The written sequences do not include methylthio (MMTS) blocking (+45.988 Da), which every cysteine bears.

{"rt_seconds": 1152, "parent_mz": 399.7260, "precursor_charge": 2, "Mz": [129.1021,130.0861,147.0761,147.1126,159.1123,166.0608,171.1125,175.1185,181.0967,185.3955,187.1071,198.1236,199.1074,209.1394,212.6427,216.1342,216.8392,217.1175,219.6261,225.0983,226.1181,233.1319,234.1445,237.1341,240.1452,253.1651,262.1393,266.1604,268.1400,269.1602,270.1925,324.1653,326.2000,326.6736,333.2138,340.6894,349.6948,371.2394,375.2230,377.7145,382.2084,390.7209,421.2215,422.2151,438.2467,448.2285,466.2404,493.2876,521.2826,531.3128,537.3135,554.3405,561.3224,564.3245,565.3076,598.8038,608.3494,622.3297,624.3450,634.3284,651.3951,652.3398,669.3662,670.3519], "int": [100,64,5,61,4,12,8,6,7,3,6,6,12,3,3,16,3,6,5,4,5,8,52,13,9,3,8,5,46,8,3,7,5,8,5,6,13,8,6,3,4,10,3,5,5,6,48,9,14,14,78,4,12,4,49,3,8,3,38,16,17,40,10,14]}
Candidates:
  (pyro)-QRPTVSK (high)
Theoretical neutral mass: 797.4396 Da
Explained intensity: 73%
Backbone bonds with an ion: 4 of 6
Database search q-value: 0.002
From protein: Vesicle-fusing ATPase (AXG93_1847s1450, A0A176VH70)
Position in protein: 806-812
Order not shown by the fragments: Q1-R2, P3-T4
Peak labels: 129.1021 [y1-H2O] | 130.0861 [y1-NH3] | 147.1126 [y1] | 159.1123 [int(VS-CO)] | 171.1125 [int(PT-CO)] | 181.0967 [int(PT-H2O)] | 187.1071 [int(VS)] | 199.1074 [int(PT)] | 216.1342 [y2-H2O] | 217.1175 [y2-NH3] | 234.1445 [y2] | 240.1452 [a2] | 266.1604 [y5(2+)] | 268.1400 [b2] | 326.6736 [b6(2+)] | 333.2138 [y3] | 390.7209 [p-H2O(2+)] | 438.2467 [a4] | 448.2285 [b4-H2O] | 466.2404 [b4] | 531.3128 [y5] | 537.3135 [a5] | 565.3076 [b5] | 624.3450 [a6] | 634.3284 [b6-H2O] | 652.3398 [b6]

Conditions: The biological material was derived from Marchantia polymorpha. Enzyme used for proteolysis: trypsin. These are HCD spectra acquired on Orbitrap Exploris 480.